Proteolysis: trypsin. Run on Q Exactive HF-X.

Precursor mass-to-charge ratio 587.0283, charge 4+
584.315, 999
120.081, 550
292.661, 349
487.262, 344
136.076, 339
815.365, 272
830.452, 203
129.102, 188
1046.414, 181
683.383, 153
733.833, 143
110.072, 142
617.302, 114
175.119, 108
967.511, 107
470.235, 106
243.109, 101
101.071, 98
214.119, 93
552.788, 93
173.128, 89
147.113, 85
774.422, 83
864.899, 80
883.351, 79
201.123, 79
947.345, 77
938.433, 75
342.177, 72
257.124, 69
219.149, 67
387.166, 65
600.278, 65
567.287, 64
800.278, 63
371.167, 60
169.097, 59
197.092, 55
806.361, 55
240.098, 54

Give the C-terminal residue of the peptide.
Arginine, i.e. R.

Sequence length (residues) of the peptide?
Length: 19 residues.

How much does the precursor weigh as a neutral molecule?
Evaluating 4 × (m/z − 1.00728) gives 2344.084 Da.

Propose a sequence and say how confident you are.
1) VNQQFVYSC[Carbamidomethyl]DHHFVPPSQR: 99%

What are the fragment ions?
584.315,y5
120.081,F immonium
292.661,y5 2+
487.262,y4
136.076,Y immonium
815.365,y13 2+
830.452,y7
683.383,y6
733.833,y12 2+
110.072,H immonium
617.302,b5
175.119,y1
967.511,y8
470.235,b4
243.109,int(NQ)
101.071,Q immonium
214.119,b2
552.788,y9 2+
864.899,y14 2+
938.433,y15 2+
342.177,b3
257.124,int(QQ)
600.278,b5-NH3
567.287,y5-NH3
371.167,int(NQQ)
197.092,b2-NH3
806.361,y13-H2O 2+

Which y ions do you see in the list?
y1, y4, y5, y6, y7, y8, y9, y12, y13, y14 and y15.

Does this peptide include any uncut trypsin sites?
None.